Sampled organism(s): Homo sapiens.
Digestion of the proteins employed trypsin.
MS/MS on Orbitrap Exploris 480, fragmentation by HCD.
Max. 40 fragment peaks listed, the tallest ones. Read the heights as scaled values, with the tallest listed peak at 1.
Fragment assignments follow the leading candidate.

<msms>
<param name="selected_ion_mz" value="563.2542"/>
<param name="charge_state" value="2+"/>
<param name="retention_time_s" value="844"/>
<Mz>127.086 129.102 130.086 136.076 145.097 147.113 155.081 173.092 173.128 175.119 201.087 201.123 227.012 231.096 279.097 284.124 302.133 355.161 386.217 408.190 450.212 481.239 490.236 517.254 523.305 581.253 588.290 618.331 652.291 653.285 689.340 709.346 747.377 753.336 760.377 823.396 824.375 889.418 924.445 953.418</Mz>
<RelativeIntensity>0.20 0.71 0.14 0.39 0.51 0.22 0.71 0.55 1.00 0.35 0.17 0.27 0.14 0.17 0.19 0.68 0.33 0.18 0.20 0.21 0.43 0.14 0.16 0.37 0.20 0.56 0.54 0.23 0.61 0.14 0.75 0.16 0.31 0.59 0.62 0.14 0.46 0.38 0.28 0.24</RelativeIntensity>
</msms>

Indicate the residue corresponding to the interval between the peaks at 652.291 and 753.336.
Gap of 101.045 observed, consistent with residue mass 101.048 for threonine (T).

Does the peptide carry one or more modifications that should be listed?
Yes. To report: oxidation on M9.

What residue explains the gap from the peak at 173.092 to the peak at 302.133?
Gap 129.041: glutamate (E), residue mass 129.043.

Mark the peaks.
145.097 = a2 | 155.081 = b2-H2O | 173.092 = b2 | 175.119 = y1 | 201.087 = EA internal | 231.096 = TE internal | 284.124 = b3-H2O | 302.133 = b3 | 355.161 = b4-H2O | 386.217 = y4-CH4SO | 450.212 = y4 | 517.254 = y5-CH4SO | 581.253 = y5 | 588.290 = y6-CH4SO | 652.291 = y6 | 689.340 = y7-CH4SO | 753.336 = y7 | 760.377 = y8-CH4SO | 824.375 = y8 | 889.418 = y9-CH4SO | 953.418 = y9

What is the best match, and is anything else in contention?
ATEATAMAM[Oxidation]GR - probable, 95%

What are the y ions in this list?
y1, y4, y5, y6, y7, y8 and y9.

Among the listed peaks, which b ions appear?
b2 and b3.

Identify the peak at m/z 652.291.
The ion y6 gives the peak at m/z 652.291; it corresponds to the last 6 residues (AMAMGR), charge 1+.